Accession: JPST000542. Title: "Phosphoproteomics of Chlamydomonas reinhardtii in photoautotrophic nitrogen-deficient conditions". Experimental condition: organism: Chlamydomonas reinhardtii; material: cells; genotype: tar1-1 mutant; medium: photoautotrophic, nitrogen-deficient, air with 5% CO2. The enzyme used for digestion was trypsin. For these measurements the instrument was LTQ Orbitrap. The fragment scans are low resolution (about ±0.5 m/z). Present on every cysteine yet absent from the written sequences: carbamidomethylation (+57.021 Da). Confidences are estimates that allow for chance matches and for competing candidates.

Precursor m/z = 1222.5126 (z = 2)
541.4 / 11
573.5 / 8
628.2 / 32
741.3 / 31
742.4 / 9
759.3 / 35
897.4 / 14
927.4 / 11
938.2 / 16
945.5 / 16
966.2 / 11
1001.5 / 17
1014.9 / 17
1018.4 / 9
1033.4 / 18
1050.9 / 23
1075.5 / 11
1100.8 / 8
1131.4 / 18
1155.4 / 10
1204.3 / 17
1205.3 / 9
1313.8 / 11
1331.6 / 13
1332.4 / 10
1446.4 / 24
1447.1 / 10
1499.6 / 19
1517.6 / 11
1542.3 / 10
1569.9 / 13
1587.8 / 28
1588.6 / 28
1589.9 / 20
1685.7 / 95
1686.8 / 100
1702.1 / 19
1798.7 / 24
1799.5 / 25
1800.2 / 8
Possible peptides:
- SAWATELPAADSLWS[+79.9663]DEEEEK	secure
Modifications: phosphorylation on S15
Formula: C103H151N24O43P
Calculated mass: 2443.0104 Da
Mass error: +0.1 ppm
Explained intensity: 68%
Order taken from the database: S1-W3, T5-E6, P8-A9, S12-L13, S15-K21
Fragment matches:
b6-H2O: 628.2
b7-H2O: 741.3
b7-H2O iso1: 742.4
b7: 759.3
b9: 927.4
y7: 945.5
y18-H3PO4++: 1001.5
y17++: 1014.9
y8-H3PO4: 1033.4
y18++: 1050.9
y8: 1131.4
b13: 1313.8
y10: 1331.6
y10 iso1: 1332.4
y11: 1446.4
b14: 1499.6
y12: 1517.6
y14-H3PO4: 1587.8
y14: 1685.7
y14 iso1: 1686.8
y15: 1798.7